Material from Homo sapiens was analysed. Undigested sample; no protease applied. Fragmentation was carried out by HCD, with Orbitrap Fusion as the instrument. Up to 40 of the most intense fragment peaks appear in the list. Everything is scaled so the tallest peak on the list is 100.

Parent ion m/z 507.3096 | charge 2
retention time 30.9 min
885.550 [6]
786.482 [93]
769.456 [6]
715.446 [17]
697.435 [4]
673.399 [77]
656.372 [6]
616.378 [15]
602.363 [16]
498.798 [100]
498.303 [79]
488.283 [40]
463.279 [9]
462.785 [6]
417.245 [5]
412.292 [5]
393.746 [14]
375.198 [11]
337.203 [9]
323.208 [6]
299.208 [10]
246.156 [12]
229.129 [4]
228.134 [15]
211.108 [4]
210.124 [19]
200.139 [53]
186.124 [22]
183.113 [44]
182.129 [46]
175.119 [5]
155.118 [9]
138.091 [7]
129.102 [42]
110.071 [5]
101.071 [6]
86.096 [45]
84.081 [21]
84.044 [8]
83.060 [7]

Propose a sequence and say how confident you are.
#1 QVLGKIERA (0.99)

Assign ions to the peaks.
{"imm E-H2O": 84.044, "imm K-NH3": 84.081, "imm L/I": 86.096, "a1": 101.071, "GK internal": 186.124, "a2": 200.139, "b2-H2O": 210.124, "b2-NH3": 211.108, "b2": 228.134, "y2-NH3": 229.129, "y2": 246.156, "LGK internal": 299.208, "b3-H2O": 323.208, "y6^2+": 337.203, "y3": 375.198, "y7^2+": 393.746, "LGKI internal": 412.292, "b8^2+": 462.785, "y4": 488.283, "precursor-H2O^2+": 498.303, "precursor-NH3^2+": 498.798, "y5": 616.378, "y6-NH3": 656.372, "y6": 673.399, "y7-NH3": 769.456, "y7": 786.482, "y8": 885.550}

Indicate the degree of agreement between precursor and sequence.
The calculated m/z comes out at 507.3087, for an error of +1.7 ppm.

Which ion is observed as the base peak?
It is precursor-NH3^2+ at m/z 498.798: the whole peptide after loss of ammonia.

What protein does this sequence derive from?
Endothelial differentiation-related factor 1 (EDF1, O60869), residues 119 to 127.

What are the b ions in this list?
b2 and b8.